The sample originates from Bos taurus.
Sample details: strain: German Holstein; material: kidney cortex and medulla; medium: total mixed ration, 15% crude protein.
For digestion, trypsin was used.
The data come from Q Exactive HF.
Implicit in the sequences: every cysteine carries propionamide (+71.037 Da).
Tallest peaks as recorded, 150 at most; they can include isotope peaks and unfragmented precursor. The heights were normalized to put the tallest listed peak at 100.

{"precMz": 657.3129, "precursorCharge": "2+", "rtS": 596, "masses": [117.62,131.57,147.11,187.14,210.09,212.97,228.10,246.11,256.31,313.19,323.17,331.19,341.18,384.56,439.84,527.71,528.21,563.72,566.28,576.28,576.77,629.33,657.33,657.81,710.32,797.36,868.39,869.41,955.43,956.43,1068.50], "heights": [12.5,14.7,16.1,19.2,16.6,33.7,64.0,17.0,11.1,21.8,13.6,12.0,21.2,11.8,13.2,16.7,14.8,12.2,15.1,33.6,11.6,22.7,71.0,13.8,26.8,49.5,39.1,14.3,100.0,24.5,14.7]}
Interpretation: GSTISASGSSGSSTK
Estimated confidence: very high, 99%
Mods: none; Calculated mass: 1312.6107 Da; Precursor error: +0.5 ppm; Share of listed intensity explained: 56%; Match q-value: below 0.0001; Measured neutral mass: 1312.611 Da; Residues whose order the peaks leave open: G1-T3, G8-S9, S10-T14
Peaks accounted for:
147.11 → y1
228.10 → b3-18
246.11 → b3
341.18 → b4-18
566.28 → y6
576.28 → y13-18^2+
576.77 → y13-18^2+ isotope
710.32 → y8
797.36 → y9
868.39 → y10
955.43 → y11
956.43 → y11 isotope
1068.50 → y12